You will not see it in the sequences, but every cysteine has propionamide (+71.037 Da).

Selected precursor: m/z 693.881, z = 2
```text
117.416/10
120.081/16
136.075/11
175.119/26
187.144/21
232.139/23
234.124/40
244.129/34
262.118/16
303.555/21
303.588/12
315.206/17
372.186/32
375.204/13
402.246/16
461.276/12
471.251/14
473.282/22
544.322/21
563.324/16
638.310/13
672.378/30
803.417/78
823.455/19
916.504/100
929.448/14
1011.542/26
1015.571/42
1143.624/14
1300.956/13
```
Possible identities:
* SGVQVLMQAAGLGR | 0.99
Elemental formula: C58H103N19O18S; Monoisotopic mass: 1385.7449 Da; Share of listed intensity explained: 61%; Cleavages seen: 10 of 13; Residues whose order the peaks leave open: S1-V3, G11-L12
Identified fragments: {"175.119": "y1", "232.139": "y2", "244.129": "b3", "372.186": "b4", "402.246": "y4", "471.251": "b5", "473.282": "y5", "544.322": "y6", "672.378": "y7", "803.417": "y8", "916.504": "y9", "1015.571": "y10", "1143.624": "y11"}

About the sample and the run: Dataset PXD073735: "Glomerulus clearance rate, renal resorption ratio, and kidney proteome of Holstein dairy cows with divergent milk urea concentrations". The material is from Bos taurus. Sample conditions: strain: German Holstein; material: kidney cortex and medulla; medium: total mixed ration, 15% crude protein. Digestion of the proteins employed trypsin. The instrument in this experiment was Q Exactive HF.